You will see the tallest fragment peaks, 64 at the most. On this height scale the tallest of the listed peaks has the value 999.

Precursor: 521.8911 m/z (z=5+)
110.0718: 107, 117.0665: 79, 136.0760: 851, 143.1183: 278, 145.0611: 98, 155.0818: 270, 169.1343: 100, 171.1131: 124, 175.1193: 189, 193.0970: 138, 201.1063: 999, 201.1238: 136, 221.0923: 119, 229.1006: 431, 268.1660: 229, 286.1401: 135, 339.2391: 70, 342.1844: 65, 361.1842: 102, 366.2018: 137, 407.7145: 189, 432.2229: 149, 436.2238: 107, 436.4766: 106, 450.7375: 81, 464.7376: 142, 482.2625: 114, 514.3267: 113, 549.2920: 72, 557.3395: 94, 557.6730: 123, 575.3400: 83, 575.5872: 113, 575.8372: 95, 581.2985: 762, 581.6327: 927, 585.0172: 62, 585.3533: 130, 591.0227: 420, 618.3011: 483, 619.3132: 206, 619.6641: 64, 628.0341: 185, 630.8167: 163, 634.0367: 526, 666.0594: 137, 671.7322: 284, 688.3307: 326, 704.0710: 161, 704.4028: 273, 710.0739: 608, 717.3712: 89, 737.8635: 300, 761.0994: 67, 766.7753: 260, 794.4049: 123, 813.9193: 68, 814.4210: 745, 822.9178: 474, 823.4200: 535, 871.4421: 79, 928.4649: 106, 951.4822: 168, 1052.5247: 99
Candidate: SGYGLDLETELKMLRVIERARR - very likely
Modifications: none
Chemical formula: C112H193N35O34S
Monoisotopic mass: 2604.4170 Da
Error: +0.8 ppm
Explained intensity: 27%
Bond coverage: 9 of 21
Protein: Probable imidazolonepropionase (AMDHD1, Q96NU7)
Residues: 157-178
Taxon: Homo sapiens
Explained peaks: {"136.08": "imm(Y)", "710.07": "y17+++", "634.04": "y15+++", "591.02": "y14+++", "688.33": "b7-H2O", "671.73": "y16+++", "766.78": "y19+++", "175.12": "y1", "286.14": "int(GLD)", "557.67": "y13+++ isotope", "514.33": "y12+++", "145.06": "b2", "557.34": "y13+++", "117.07": "a2"}

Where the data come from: Origin (species): Homo sapiens. Proteins were proteolysed with trypsin. The method of fragmentation was HCD.